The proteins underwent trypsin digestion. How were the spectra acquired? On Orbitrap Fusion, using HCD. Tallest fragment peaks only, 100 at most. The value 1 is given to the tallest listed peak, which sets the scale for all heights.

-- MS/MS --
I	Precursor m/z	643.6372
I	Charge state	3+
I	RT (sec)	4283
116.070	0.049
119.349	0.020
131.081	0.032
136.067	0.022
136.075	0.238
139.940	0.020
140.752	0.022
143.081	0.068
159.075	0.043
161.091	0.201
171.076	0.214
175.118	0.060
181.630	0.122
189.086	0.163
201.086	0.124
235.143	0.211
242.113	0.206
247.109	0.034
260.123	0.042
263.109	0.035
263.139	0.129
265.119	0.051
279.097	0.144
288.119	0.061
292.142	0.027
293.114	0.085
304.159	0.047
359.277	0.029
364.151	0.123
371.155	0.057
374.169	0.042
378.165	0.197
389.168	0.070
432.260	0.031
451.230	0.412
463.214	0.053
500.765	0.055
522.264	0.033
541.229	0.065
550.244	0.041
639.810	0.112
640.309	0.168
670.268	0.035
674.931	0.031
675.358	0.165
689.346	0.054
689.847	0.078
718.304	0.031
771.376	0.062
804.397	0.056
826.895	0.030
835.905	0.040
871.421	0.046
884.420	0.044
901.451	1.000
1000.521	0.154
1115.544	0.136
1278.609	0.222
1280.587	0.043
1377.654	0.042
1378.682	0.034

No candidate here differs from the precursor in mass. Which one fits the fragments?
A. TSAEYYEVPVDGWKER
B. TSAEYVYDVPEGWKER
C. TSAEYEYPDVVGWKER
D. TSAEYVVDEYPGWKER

Choice B (TSAEYVYDVPEGWKER). b and y ion matches: 9 for A, 16 for B, 9 for C and 11 for D.

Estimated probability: 0.99
Peak assignments: 131.081: internal SA-CO; 136.075: imm(Y); 159.075: internal SA; 161.091: a2; 171.076: b2-H2O; 175.118: y1; 189.086: b2; 201.086: internal AE; 235.143: internal YV-CO; 242.113: b3-H2O; 260.123: b3; 263.139: internal YV; 265.119: internal EY-CO; 279.097: internal YD; 288.119: internal SAE; 293.114: internal EY; 304.159: y2; 364.151: internal AEY; 371.155: b4-H2O; 378.165: internal VYD; 389.168: b4; 432.260: y3; 451.230: y7²⁺; 500.765: y8²⁺; 541.229: internal YVYD; 639.810: y10²⁺; 640.309: y10²⁺ M+1; 675.358: y5; 689.346: y11²⁺; 689.847: y11²⁺ M+1; 804.397: y6; 826.895: y13-NH3²⁺; 884.420: y7-NH3; 901.451: y7; 1000.521: y8; 1115.544: y9; 1278.609: y10